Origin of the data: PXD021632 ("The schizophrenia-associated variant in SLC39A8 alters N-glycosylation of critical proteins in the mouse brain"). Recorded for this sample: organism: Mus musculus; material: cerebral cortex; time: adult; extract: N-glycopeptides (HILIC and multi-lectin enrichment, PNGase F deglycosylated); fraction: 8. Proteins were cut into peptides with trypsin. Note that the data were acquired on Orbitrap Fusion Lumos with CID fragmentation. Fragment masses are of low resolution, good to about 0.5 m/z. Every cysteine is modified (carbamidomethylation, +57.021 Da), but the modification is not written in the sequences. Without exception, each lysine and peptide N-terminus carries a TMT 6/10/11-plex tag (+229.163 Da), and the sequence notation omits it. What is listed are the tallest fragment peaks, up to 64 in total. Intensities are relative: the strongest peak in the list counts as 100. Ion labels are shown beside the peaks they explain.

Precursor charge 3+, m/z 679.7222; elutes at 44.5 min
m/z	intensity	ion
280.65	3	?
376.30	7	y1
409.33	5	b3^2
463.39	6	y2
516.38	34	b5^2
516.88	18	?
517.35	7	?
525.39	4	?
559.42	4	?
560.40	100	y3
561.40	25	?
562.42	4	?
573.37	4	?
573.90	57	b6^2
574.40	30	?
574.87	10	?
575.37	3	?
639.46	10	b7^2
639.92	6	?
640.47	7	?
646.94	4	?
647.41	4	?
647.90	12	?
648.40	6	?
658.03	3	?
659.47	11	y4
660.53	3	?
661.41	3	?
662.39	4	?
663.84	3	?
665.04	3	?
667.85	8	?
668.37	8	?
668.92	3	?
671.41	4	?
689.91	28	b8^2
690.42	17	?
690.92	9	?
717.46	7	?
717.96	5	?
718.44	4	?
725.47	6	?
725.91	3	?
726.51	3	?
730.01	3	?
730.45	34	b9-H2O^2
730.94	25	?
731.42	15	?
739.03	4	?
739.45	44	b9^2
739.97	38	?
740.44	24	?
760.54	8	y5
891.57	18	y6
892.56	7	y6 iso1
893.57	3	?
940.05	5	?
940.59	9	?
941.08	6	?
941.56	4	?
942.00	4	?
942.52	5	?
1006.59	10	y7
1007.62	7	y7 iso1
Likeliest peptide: TKEVDN[Deamidated]MTVPSK, 98%
PTMs: deamidation on N6 | Calculated mass: 2036.1432 Da | Precursor mass error: +0.8 ppm | Cleavages seen: 8 of 11 | Observed mass: 2036.145 Da